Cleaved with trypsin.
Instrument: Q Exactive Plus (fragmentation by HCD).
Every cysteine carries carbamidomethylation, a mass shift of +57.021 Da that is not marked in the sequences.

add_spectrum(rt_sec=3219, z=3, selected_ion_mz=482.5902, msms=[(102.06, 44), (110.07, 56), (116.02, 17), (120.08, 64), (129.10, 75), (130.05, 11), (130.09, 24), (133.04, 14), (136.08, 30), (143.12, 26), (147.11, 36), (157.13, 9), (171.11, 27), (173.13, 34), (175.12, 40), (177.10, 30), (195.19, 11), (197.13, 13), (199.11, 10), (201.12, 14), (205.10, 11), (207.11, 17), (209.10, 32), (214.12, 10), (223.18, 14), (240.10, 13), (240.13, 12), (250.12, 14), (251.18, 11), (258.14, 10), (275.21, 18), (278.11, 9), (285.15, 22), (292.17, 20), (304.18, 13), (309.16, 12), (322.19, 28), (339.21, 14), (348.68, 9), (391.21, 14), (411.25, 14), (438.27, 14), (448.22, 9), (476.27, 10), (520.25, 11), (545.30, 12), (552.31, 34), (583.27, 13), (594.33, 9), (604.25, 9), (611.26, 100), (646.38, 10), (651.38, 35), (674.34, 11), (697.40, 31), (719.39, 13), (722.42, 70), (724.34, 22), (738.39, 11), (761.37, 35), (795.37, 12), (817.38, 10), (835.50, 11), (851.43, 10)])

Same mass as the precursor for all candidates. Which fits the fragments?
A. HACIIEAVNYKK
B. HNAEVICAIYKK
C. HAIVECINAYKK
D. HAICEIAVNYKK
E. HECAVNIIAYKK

The answer is D. Matches (b and y ions) = 9 for A, 3 for B, 5 for C, 12 for D and 3 for E.

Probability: 99%
Fragment annotation:
- 611.26: b5
- 129.10: y1-H2O
- 722.42: y6
- 110.07: imm. H
- 102.06: imm. E
- 147.11: y1
- 651.38: y5
- 552.31: y4
- 209.10: b2
- 136.08: imm. Y
- 322.19: b3
- 130.09: y1-NH3
- 285.15: internal-AVN
- 724.34: b6
- 275.21: y2
- 438.27: y3
- 133.04: imm. C(cam)
- 583.27: a5
- 304.18: b3-H2O
- 795.37: b7
- 835.50: y7
- 448.22: internal-AVNY